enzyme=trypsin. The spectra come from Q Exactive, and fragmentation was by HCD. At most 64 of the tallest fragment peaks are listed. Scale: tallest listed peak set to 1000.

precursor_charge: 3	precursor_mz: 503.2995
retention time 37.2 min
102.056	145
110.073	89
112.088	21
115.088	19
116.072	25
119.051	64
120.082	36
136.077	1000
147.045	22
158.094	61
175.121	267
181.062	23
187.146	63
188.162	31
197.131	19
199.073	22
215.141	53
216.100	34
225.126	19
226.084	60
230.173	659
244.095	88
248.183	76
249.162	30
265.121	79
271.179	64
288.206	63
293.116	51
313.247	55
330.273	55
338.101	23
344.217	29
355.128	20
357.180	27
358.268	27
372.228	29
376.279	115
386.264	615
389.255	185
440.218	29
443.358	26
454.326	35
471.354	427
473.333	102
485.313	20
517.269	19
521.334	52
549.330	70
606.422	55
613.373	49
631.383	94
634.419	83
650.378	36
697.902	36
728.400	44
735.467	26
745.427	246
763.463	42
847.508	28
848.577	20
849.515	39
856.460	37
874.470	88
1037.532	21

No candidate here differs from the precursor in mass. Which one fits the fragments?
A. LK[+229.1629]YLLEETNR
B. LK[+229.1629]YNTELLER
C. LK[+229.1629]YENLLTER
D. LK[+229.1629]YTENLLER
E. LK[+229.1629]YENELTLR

Option E: LK[+229.1629]YENELTLR.

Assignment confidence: 99%
Fragment assignments: 102.056 = imm E; 112.088 = imm R-NH3; 136.077 = imm Y; 158.094 = y1-NH3; 175.121 = y1; 187.146 = internal LT-CO; 197.131 = internal LT-H2O; 215.141 = internal LT; 216.100 = internal EN-CO; 226.084 = internal EN-H2O; 230.173 = cleaved tag; 244.095 = internal EN; 265.121 = internal YE-CO; 271.179 = y2-NH3; 288.206 = y2; 293.116 = internal YE; 357.180 = internal NEL; 372.228 = y3-NH3; 389.255 = y3; 443.358 = a2; 454.326 = b2-NH3; 471.354 = b2; 485.313 = y4-NH3; 521.334 = internal K[+229.1629]Y; 606.422 = a3; 613.373 = y5-H2O; 631.383 = y5; 634.419 = b3; 650.378 = internal K[+229.1629]YE; 697.902 = y9(2+); 728.400 = y6-NH3; 735.467 = a4; 745.427 = y6; 763.463 = b4; 856.460 = y7-H2O; 874.470 = y7; 1037.532 = y8